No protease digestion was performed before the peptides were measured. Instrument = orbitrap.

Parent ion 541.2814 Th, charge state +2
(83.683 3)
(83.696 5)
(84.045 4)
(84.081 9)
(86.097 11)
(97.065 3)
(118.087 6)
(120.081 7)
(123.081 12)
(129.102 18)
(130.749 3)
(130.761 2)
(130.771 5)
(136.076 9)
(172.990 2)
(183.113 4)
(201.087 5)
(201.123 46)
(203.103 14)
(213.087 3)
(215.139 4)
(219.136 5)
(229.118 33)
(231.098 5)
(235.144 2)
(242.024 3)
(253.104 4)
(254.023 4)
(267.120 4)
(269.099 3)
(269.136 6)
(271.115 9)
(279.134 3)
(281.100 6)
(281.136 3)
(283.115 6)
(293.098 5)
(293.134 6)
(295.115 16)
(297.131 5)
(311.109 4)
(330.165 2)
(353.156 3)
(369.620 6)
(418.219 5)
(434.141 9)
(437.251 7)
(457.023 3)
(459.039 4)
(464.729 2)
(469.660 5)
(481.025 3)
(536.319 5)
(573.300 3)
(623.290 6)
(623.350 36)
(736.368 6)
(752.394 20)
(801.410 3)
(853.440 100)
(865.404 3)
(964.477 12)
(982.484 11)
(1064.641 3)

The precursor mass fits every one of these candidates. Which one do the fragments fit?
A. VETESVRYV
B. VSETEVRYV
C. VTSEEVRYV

Which one? A, VETESVRYV.

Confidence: 99%
Ion assignments: 853.440 [y7]; 201.123 [a2]; 623.350 [y5]; 229.118 [b2]; 752.394 [y6]; 203.103 [ET-CO internal]; 964.477 [b8]; 982.484 [y8]; 136.076 [Imm-Y]; 437.251 [y3]; 118.087 [y1]; 536.319 [y4]; 231.098 [ET internal]; 418.219 [y7-H2O++]; 84.045 [Imm-E-H2O]; 213.087 [ET-H2O internal]; 801.410 [b7]; 330.165 [b3]